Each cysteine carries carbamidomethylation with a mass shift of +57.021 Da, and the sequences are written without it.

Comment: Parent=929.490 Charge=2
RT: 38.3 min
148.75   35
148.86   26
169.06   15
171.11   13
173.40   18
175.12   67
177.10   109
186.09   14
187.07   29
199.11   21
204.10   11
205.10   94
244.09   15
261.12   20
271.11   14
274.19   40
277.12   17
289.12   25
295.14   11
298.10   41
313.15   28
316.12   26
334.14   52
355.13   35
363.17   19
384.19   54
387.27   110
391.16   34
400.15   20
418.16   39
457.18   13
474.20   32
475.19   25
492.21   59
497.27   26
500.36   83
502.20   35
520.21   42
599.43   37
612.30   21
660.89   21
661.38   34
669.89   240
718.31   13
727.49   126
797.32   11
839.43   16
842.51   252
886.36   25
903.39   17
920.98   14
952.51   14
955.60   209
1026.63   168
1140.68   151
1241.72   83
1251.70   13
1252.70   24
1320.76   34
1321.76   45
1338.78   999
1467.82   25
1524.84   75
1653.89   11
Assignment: GFEGEPTNAIDQVILVR - firm
Chemical formula: C82H132N22O27 | Theoretical neutral mass: 1856.9632 Da | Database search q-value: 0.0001 | Source protein: Cytochrome bc1 complex Rieske iron-sulfur subunit (aioB, A0A0D8FXA0) | Protein positions: 180-196 | Organism: Ferrimicrobium acidiphilum | Measured neutral mass: 1856.965 Da | Order not fixed by the main ion series: G1-F2
Peak annotations: internal-EG-H2O = 169.06, internal-PT-CO = 171.11, y1 = 175.12, a2 = 177.10, internal-NA = 186.09, internal-EG = 187.07, internal-PT = 199.11, b2 = 205.10, internal-DQ = 244.09, y2 = 274.19, internal-FE = 277.12, internal-PTN-H2O = 295.14, internal-EGE-H2O = 298.10, internal-PTN = 313.15, internal-EGE = 316.12, b3 = 334.14, a4 = 363.17, internal-PTNA = 384.19, y3 = 387.27, b4 = 391.16, a5 = 492.21, internal-PTNAI = 497.27, y4 = 500.36, b5-H2O = 502.20, b5 = 520.21, y5 = 599.43, internal-PTNAID = 612.30, y12-H2O++ = 660.89, y12-NH3++ = 661.38, y12++ = 669.89, b7 = 718.31, y6 = 727.49, y7 = 842.51, b9-NH3 = 886.36, b9 = 903.39, precursor-NH3++ = 920.98, y8 = 955.60, y9 = 1026.63, y10 = 1140.68, y11 = 1241.72, y12-H2O = 1320.76, y12-NH3 = 1321.76, y12 = 1338.78, y13 = 1467.82, y14 = 1524.84, y15 = 1653.89

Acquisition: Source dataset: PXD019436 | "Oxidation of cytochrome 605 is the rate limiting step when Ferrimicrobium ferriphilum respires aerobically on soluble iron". The sample is from Ferrimicrobium acidiphilum DSM 19497. Sample conditions: run type: fraction series; strain: DSM 19497; material: cells; fraction: basic reverse phase fraction 09. The proteins underwent trypsin digestion. Recorded with HCD fragmentation (instrument: Orbitrap Fusion).